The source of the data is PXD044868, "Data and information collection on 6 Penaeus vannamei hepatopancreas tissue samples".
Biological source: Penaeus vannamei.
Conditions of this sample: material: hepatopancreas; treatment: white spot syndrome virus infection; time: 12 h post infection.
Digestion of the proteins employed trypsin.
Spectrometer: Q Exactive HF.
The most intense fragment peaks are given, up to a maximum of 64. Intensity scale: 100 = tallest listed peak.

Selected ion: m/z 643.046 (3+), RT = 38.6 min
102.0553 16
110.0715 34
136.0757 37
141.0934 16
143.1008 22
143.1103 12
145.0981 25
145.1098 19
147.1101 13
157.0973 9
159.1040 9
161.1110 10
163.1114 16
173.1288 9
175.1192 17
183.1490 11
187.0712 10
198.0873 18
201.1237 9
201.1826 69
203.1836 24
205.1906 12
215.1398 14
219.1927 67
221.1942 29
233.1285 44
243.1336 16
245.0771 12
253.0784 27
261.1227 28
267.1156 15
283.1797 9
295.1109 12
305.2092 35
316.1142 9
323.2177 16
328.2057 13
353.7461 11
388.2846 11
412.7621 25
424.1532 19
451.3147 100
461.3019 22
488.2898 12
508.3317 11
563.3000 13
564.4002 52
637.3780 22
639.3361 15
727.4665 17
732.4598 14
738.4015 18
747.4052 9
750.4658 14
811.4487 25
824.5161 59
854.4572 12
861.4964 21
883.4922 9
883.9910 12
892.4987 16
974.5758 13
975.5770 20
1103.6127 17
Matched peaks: 451.3147 is y1 +K[+304.2054] | 564.4002 is y2 +L | 727.4665 is y3 +Y | 824.5161 is y4 +P | 412.7621 is y4++ | 732.4598 is b4 | 861.4964 is b5 +E | 974.5758 is b6 +L | 1103.6127 is b7 +E | 637.3780 is parent-NH3+++ | 316.1142 is ADE internal | 102.0553 is E immonium | 136.0757 is Y immonium | 305.2092 is intact tag
What it could be:
#1 LK[+304.2054]ADELEPYLK[+304.2054] (99%)
Calculated monoisotopic mass: 1926.1287 Da
Bond coverage: 7 of 10
Protein's organism: Penaeus vannamei
Measured neutral mass: 1926.116 Da
Residues the ladder does not order: L1-D4